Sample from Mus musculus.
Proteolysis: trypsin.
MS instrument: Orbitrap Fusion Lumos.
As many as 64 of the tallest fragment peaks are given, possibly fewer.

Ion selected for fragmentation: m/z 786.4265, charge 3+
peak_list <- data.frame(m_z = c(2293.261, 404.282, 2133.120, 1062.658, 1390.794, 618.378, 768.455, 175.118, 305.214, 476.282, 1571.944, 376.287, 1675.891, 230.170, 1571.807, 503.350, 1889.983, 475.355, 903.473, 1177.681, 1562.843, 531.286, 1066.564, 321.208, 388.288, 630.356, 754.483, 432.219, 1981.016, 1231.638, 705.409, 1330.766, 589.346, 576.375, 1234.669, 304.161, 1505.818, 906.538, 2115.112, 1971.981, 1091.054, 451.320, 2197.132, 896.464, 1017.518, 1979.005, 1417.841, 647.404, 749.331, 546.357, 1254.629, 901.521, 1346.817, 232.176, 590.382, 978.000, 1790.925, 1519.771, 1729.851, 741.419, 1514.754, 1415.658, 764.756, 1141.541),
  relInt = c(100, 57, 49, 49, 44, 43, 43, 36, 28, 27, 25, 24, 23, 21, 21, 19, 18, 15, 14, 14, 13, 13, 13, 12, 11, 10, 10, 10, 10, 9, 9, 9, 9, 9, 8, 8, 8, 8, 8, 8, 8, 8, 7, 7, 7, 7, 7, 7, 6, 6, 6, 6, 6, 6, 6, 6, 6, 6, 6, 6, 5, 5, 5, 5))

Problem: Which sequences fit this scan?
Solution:
1) [+304.2071]-VVDSM[+15.9949]DNVDK[+304.2071]VVQER	firm, 99%

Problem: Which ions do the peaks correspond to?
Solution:
- y1, 175.118
- y2, 304.161
- whole tag, 305.214
- a1, 376.287
- b1, 404.282
- y3, 432.219
- a2, 475.355
- b2, 503.350
- y4, 531.286
- y7^2, 589.346
- a3, 590.382
- b3, 618.378
- y5, 630.356
- int. VDK[+304.2071], 647.404
- b4, 705.409
- b6-CH4SO, 903.473
- b7-CH4SO, 1017.518
- y6, 1062.658
- y7, 1177.681
- y9, 1390.794
- y10, 1505.818
- y12-CH4SO, 1675.891
- y13-CH4SO, 1790.925
- y14-CH4SO, 1889.983

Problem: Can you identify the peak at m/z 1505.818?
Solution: m/z 1505.818 corresponds to y10, i.e. the last 10 residues (DNVDKVVQER), charge 1+.